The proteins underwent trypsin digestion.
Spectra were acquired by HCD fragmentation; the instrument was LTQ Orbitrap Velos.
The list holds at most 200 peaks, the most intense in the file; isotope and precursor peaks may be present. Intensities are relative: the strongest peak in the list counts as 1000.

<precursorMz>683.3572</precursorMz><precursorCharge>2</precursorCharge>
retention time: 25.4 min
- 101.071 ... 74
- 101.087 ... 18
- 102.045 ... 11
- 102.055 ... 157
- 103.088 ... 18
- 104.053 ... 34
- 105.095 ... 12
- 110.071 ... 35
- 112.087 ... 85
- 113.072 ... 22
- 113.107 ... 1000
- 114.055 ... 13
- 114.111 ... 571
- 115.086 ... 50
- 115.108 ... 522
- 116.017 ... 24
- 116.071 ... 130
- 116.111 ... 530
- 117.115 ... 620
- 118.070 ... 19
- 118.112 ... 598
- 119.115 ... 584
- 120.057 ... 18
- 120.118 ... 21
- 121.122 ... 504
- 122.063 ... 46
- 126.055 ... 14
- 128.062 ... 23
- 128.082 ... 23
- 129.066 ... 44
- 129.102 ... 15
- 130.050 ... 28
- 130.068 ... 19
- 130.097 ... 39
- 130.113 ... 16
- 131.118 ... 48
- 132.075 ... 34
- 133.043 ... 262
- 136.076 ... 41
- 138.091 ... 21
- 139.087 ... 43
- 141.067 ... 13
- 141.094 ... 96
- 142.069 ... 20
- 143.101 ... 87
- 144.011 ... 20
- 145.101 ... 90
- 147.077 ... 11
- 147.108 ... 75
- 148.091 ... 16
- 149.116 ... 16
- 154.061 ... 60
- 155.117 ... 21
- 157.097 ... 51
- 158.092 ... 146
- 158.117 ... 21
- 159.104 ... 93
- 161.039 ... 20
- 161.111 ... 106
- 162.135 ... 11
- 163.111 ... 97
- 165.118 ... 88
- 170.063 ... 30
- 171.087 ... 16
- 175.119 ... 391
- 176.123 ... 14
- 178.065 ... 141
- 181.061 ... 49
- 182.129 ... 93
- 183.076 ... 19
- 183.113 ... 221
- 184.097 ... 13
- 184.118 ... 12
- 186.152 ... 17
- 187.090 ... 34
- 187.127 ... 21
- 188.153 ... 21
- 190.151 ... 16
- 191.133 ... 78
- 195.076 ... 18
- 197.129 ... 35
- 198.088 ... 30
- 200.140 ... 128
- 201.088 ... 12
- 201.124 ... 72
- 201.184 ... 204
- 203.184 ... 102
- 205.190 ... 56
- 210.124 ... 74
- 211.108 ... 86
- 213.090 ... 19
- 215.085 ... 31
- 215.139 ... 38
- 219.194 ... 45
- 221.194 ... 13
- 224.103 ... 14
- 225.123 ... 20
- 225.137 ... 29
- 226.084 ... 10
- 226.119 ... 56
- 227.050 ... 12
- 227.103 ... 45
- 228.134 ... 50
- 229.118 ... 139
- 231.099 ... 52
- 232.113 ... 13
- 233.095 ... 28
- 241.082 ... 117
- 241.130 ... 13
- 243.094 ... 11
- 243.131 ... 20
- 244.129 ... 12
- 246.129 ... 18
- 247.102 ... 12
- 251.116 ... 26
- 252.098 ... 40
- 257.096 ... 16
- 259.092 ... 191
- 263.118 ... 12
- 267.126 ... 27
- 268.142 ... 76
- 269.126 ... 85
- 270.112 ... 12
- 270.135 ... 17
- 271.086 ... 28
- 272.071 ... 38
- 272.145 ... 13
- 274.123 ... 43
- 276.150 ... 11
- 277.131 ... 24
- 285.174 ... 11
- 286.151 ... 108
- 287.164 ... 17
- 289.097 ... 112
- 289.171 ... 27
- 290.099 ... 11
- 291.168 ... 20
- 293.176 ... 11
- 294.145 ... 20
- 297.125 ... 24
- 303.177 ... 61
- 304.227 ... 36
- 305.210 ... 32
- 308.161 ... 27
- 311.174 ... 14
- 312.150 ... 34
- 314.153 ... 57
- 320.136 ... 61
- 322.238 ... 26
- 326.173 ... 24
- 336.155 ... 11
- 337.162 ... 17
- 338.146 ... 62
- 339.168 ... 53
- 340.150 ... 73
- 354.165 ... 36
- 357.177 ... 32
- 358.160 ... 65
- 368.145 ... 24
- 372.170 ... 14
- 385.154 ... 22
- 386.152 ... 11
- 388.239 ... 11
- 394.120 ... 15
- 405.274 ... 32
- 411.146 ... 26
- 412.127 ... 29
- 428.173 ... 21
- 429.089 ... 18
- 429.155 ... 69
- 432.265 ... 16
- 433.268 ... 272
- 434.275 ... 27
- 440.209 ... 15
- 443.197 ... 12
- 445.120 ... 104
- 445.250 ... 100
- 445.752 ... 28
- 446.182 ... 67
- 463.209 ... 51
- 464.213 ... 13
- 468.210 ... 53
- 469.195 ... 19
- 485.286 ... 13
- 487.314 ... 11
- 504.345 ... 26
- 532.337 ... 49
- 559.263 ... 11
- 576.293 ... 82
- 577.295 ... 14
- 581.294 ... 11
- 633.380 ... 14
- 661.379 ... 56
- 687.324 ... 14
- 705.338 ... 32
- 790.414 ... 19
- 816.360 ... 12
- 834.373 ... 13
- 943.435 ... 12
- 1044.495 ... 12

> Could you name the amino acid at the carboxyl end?
Arginine, R.

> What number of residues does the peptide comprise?
8 residues long.

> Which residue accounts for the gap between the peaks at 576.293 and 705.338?
The spacing of 129.045 matches glutamate (E), whose residue mass is 129.043.

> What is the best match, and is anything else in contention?
[+304.2054]-QVEELC[+57.0215]QR, almost certain

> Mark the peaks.
175.119 y1 +R, 303.177 y2 +Q, 463.209 y3 +C[+57.0215], 576.293 y4 +L, 705.338 y5 +E, 834.373 y6 +E, 433.268 b1 +[+304.2054]-Q, 532.337 b2 +V, 661.379 b3 +E, 790.414 b4 +E, 158.092 y1-NH3, 286.151 y2-NH3, 446.182 y3-NH3, 559.263 y4-NH3, 687.324 y5-H2O, 816.360 y6-H2O, 405.274 a1, 504.345 a2, 633.380 a3, 101.071 Q immonium, 102.055 E immonium, 112.087 R-NH3 immonium, 133.043 C(cam) immonium, 305.210 cleaved tag, 113.107 reporter ion, 114.111 reporter ion, 115.108 reporter ion, 116.111 reporter ion, 117.115 reporter ion, 118.112 reporter ion, 119.115 reporter ion, 120.118 reporter ion, 121.122 reporter ion, 176.123 y1 M+1, 434.275 b1 M+1, 464.213 y3 M+1, 577.295 y4 M+1

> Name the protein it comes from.
E3 ubiquitin-protein ligase BRE1B (Rnf40, Q8CJB9, Rattus norvegicus), residues 206 to 213.

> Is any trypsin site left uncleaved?
There are none.

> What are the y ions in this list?
y1, y2, y3, y4, y5 and y6.

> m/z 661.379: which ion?
mz=661.379; ion=b3; description=the first 3 residues (QVE), charge 1+